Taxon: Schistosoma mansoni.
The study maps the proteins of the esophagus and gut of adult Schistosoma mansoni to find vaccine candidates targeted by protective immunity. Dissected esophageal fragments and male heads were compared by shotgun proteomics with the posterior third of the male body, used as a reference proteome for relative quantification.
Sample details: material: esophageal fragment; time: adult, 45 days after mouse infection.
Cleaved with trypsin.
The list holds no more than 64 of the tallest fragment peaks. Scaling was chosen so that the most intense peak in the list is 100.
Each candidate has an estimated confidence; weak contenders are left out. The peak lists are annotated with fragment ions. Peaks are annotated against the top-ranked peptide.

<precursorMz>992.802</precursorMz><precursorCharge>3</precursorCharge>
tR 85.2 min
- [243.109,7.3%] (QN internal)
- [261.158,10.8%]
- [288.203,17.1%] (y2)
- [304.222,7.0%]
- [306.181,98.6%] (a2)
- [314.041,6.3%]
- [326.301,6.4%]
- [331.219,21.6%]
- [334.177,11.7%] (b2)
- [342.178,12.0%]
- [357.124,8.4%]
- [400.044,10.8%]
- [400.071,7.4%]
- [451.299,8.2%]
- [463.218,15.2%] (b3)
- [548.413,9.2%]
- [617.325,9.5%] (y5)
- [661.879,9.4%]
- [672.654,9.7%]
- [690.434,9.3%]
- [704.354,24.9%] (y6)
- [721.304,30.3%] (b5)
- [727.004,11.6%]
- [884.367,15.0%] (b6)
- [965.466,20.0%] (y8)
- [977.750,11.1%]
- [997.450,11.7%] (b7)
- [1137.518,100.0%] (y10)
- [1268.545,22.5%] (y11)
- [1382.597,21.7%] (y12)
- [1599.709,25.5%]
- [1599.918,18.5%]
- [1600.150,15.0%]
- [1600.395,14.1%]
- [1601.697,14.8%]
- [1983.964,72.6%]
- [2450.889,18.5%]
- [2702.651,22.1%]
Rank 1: (cam)-YLEEEYIKDLLQNMGDNFSAEEIR, probability 75%
Neutral mass: 2975.384 Da